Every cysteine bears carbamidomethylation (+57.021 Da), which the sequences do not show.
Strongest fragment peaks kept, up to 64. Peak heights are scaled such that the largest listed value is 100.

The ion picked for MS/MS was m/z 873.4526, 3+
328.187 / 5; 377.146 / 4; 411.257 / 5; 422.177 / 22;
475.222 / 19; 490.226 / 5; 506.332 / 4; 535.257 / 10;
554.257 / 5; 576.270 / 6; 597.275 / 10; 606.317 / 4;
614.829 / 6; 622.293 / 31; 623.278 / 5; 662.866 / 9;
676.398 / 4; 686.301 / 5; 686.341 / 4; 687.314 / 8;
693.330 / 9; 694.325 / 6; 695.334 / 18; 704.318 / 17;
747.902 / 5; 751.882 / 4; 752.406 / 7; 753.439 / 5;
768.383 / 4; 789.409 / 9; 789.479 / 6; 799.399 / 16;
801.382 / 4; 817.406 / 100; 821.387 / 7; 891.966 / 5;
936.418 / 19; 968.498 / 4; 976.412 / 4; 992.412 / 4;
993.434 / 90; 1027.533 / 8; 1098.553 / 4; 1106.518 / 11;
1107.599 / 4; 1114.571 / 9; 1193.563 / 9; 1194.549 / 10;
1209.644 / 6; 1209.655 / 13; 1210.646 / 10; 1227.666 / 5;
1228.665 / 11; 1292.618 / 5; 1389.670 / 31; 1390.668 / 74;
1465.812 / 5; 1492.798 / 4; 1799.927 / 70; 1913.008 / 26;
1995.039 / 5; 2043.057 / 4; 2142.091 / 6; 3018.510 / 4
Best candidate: DILM[Oxidation]TQTPLSLPVSLGDQASISCR
Match confidence: 0.90
PTMs: oxidation on M4
Chemical formula: C110H188N30O39S2
Calculated monoisotopic mass: 2617.3091 Da
Backbone bonds with an ion: 13 of 23
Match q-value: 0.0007
Neutral mass: 2617.336 Da
Labelled peaks: 422.177 [y3], 535.257 [y4], 622.293 [y5], 693.330 [y6], 821.387 [y7], 936.418 [y8], 993.434 [y9], 1106.518 [y10], 1193.563 [y11], 597.275 [y11(2+)], 1292.618 [y12], 1389.670 [y13], 695.334 [y13(2+)], 751.882 [y14(2+)], 1799.927 [y17], 976.412 [y9-17], 686.341 [y13-18(2+)], 801.382 [b7-18], 1098.553 [b10-18], 377.146 [int M[Oxidation]TQ], 411.257 [int PLSL], 490.226 [int LM[Oxidation]TQ]

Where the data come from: The sample was obtained from Mus musculus. Proteolysis was carried out with trypsin. The experiment used timsTOF Pro as its mass spectrometer.